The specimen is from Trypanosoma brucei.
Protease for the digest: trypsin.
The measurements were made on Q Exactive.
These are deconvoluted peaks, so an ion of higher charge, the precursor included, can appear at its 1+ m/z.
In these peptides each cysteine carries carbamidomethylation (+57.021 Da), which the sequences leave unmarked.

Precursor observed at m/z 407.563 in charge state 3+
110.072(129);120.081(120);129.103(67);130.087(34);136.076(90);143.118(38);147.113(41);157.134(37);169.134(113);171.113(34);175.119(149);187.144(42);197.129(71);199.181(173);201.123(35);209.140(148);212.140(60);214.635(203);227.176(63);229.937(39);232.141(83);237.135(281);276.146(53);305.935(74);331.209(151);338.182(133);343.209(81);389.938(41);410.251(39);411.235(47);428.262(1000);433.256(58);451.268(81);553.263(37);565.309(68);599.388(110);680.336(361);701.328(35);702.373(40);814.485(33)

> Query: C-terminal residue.
Arginine, i.e. R.

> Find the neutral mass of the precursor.
By the relation M = (m/z − 1.00728) × 3, M is 1219.667 Da.

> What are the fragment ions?
y1 = 175.119, y2 = 232.141, y3 = 331.209, y4 = 428.262, y4++ = 214.635, b2 = 237.135, b3 = 338.182, b4 = 451.268, b5 = 565.309, b6 = 680.336, y4-H2O = 410.251, y4-NH3 = 411.235, b4-H2O = 433.256, a2 = 209.140, PV-CO internal = 169.134, PV internal = 197.129, VT internal = 201.123, immonium H = 110.072

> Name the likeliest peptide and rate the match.
HVTINDLPVGR [secure]

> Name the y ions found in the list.
y1, y2, y3 and y4.

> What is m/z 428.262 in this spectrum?
At m/z 428.262 the ion is y4, which denotes the last 4 residues (PVGR), charge 1+.

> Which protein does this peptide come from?
thioredoxin-dependent peroxiredoxin (Tb08.26N11.460, D6XKT6), residues 170 to 180.